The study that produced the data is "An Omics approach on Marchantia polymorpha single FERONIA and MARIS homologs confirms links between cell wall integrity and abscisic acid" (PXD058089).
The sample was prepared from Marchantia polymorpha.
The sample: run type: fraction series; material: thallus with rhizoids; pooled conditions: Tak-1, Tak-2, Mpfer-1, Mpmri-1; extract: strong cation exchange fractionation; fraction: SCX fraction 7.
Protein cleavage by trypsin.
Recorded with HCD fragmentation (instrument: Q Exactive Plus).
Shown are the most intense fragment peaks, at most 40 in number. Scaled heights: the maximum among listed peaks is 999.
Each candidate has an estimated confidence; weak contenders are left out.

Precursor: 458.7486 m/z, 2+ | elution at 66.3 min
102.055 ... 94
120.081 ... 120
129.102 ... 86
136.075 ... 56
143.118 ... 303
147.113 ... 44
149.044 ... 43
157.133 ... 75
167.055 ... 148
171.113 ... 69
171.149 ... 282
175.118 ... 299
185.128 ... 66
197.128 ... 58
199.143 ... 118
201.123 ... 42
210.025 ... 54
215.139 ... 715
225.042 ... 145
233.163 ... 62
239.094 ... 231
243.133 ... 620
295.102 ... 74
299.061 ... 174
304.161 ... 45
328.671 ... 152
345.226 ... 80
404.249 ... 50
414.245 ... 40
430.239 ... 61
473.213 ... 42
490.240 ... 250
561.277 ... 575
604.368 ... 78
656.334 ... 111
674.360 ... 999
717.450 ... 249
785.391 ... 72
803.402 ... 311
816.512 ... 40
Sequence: LEIAWER (confidence 0.99)
Modified residues: none | Elemental formula: C42H65N11O12 | Intensity explained: 58% | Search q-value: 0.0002 | Observed mass: 915.483 Da | Stretches of unproven order: none
Assigned peaks:
y1 +R 175.118
y2 +E 304.161
y3 +W 490.240
y4 +A 561.277
y5 +I 674.360
y6 +E 803.402
b2 +LE 243.133
y3-NH3 473.213
y6-H2O 785.391
a2 215.139
int. IA-CO 157.133
int. IA 185.128
imm(E) 102.055